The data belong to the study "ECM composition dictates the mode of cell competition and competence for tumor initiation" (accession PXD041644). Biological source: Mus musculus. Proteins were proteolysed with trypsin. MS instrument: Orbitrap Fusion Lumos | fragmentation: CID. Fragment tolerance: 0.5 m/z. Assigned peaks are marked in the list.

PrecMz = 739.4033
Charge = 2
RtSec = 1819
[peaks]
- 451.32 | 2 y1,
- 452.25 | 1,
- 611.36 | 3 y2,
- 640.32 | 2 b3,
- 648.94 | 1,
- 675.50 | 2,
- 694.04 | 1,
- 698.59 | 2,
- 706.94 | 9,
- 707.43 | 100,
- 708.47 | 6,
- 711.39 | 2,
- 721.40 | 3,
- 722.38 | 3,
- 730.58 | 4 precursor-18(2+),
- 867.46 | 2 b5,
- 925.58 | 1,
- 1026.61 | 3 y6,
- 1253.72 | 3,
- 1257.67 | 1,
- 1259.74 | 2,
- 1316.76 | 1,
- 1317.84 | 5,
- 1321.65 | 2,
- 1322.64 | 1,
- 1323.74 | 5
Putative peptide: [TMTpro]-M[Oxidation]TSVQC[Carbamidomethyl]K[TMTpro]
Estimated confidence: 90%
Modified residues: a TMTpro tag on the N-terminus, oxidation on M1, carbamidomethylation on C6 and a TMTpro tag on K7
Elemental formula: C49[13C]14H110N12[15N]4O19S2
Theoretical neutral mass: 1476.7926 Da
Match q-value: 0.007
Source protein: Ribonuclease 4 (Rnase4, Q9JJH1)
Species: Mus musculus
Stretches of unproven order: T2-S3, V4-Q5